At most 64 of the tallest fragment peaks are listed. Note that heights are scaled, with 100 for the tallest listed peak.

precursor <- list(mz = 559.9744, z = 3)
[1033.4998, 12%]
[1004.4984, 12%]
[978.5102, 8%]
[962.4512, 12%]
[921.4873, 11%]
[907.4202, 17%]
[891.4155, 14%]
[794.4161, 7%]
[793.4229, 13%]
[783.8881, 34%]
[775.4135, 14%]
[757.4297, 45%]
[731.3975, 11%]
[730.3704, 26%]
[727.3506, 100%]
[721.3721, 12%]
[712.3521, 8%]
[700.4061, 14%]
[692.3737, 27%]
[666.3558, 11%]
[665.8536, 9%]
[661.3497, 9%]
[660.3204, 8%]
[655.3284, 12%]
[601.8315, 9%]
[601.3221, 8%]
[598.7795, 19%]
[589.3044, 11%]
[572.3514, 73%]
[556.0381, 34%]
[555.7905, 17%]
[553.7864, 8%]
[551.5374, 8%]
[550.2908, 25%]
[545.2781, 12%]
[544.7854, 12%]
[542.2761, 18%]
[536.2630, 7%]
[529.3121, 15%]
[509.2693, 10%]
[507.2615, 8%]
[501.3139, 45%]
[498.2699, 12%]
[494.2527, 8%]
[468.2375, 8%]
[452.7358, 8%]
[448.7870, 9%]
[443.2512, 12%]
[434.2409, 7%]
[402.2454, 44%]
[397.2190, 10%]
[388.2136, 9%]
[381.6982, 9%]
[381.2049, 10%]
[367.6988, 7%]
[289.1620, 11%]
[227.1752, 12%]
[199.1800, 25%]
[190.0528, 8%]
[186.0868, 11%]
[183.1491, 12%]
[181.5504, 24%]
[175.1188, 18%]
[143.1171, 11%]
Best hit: K[+57.0215]PFVYTQGQAVLNR
Estimated probability: 55%
Next best: [+57.0215]-KPFVYTQGQAVLNR (15%); something else (30%)
Neutral mass: 1676.901 Da
Assignments for the leading candidate: y1 at 175.1188 | y2 at 289.1620 | y3 at 402.2454 | y4 at 501.3139 | y5 at 572.3514 | y6 at 700.4061 | y7 at 757.4297 | y8^2+ at 443.2512 | y13^3+ at 498.2699 | b4 at 529.3121 | b5 at 692.3737 | b6 at 793.4229 | b6^2+ at 397.2190 | b7 at 921.4873 | b8 at 978.5102 | b9^2+ at 553.7864 | b10^2+ at 589.3044 | b6-H2O at 775.4135 | b6-H2O^2+ at 388.2136 | b7-NH3^2+ at 452.7358 | b9-H2O^2+ at 544.7854 | b9-NH3^2+ at 545.2781 | int PFVY at 507.2615

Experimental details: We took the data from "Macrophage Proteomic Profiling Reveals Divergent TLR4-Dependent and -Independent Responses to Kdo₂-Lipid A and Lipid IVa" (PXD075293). The sample was prepared from Mus musculus. Enzyme: trypsin. Setup: LTQ Orbitrap Elite, HCD.